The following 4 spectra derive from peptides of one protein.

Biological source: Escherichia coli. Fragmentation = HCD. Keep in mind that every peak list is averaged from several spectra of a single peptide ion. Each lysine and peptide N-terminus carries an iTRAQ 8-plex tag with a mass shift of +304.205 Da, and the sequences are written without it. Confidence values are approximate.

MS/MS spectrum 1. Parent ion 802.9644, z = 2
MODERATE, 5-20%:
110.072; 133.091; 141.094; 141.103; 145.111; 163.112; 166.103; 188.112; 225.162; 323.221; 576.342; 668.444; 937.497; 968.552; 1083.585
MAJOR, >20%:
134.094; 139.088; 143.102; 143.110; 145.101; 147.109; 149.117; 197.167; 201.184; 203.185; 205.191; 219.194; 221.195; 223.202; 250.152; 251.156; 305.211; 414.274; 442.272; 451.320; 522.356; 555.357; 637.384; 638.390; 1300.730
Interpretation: HIIGQDN[Deamidated]AK
Estimated confidence: secure, 99%
Runners-up: none
Marked peaks: 442.272 b1, 522.356 y2, 451.320 y1, 555.357 b2, 305.211 intact tag, 414.274 a1, 637.384 y3, 110.072 imm. H, 668.444 b3, 1083.585 b7, 937.497 y6, 968.552 b6

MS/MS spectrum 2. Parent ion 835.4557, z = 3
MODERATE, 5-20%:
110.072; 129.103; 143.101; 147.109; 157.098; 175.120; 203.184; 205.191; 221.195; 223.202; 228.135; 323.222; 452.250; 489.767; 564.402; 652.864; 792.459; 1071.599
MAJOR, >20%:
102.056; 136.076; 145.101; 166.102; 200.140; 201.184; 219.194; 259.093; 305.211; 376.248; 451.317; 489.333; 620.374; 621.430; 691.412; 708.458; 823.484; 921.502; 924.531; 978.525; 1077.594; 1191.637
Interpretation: ALMATEGVNIEFTDSGIK
Estimated confidence: secure, 99%
Runners-up: none
Marked peaks: 451.317 y1, 978.525 b7, 376.248 b1, 1191.637 b9, 489.333 b2, 691.412 b4, 620.374 b3, 708.458 y4, 1077.594 b8, 305.211 intact tag, 621.430 y3, 823.484 y5, 924.531 y6, 921.502 b6, 200.140 internal NI-CO, 102.056 imm. E, 564.402 y2, 1071.599 y7, 129.103 internal GV-CO, 792.459 b5, 228.135 internal NI, 157.098 internal GV

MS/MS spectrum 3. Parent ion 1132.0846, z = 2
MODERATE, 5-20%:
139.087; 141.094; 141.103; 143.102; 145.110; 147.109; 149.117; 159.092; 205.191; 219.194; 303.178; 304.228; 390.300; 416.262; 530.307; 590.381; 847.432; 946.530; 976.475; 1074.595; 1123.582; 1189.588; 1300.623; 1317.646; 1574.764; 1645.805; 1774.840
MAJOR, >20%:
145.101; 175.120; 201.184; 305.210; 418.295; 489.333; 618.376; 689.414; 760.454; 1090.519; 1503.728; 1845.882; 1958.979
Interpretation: IAEAAWQVNESTENIGAR
Estimated confidence: secure, 99%
Runners-up: none
Marked peaks: 418.295 b1, 618.376 b3, 1845.882 y17, 760.454 b5, 689.414 b4, 489.333 b2, 305.210 intact tag, 175.120 y1, 1090.519 y10, 390.300 a1, 1645.805 y15, 1574.764 y14, 1317.646 y12, 1189.588 y11, 530.307 y5, 847.432 y8, 303.178 y3, 1774.840 y16, 1074.595 b7, 946.530 b6, 590.381 a3, 159.092 imm. W, 416.262 y4, 1123.582 parent-NH3++, 976.475 y9, 1300.623 y12-NH3

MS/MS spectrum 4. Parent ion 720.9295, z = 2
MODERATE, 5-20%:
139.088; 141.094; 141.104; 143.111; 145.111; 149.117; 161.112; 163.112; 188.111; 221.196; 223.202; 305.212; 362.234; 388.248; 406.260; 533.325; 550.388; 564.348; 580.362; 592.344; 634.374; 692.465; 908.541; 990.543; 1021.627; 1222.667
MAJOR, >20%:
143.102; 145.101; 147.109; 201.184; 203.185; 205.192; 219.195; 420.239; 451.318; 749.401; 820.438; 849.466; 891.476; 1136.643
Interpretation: DLTDAAVK
Estimated confidence: secure, 99%
Runners-up: none
Marked peaks: 420.239 b1, 451.318 y1, 749.401 b4, 891.476 b6, 820.438 b5, 305.212 intact tag, 533.325 b2, 990.543 b7, 692.465 y4, 550.388 y2, 634.374 b3, 908.541 y6, 1021.627 y7

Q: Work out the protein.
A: ATP-dependent protease ATPase subunit HslU (hslU, P0A6H5).

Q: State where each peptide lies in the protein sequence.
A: HIIGQDNAK (16-24), DLTDAAVK (102-109), ALMATEGVNIEFTDSGIK (357-374), IAEAAWQVNESTENIGAR (376-393).

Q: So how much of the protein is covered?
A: Covered residues: 53/443 (12%).